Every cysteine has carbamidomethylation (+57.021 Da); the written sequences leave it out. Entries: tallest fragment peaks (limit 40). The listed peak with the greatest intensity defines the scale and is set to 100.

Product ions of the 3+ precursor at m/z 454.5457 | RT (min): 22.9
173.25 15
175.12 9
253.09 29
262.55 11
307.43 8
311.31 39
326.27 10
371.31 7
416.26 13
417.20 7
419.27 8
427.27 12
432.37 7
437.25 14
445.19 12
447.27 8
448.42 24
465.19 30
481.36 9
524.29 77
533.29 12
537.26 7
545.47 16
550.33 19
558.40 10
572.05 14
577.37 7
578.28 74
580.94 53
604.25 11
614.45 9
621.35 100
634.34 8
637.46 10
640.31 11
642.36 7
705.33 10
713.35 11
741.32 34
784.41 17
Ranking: {"HDPDIYPPHDR": 0.99}
Modified residues: none
Share of listed intensity explained: 57%
Precursor neutral mass: 1360.615 Da
Residues whose order the peaks leave open: H1-D2, P3-D4, H9-D10
Ions assigned: 175.12 is y1, 253.09 is b2, 311.31 is y5^2, 371.31 is b6^2, 427.27 is y3, 437.25 is a4, 447.27 is b4-18, 465.19 is b4, 524.29 is y4, 578.28 is b5, 621.35 is y5, 741.32 is b6, 784.41 is y6

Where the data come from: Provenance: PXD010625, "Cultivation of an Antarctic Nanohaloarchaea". Conditions of this sample: run type: fraction series; organism: Candidatus Nanohaloarchaeum antarcticus with Halorubrum lacusprofundi (enrichment co-culture); material: cells (whole cell protein extract); extract: SDS-PAGE gel slice, in-gel trypsin digest; fraction: gel slice below 52 kDa. Protease: trypsin. Instrument | Orbitrap Fusion Lumos. MS2 resolution: low (0.5 m/z tolerance).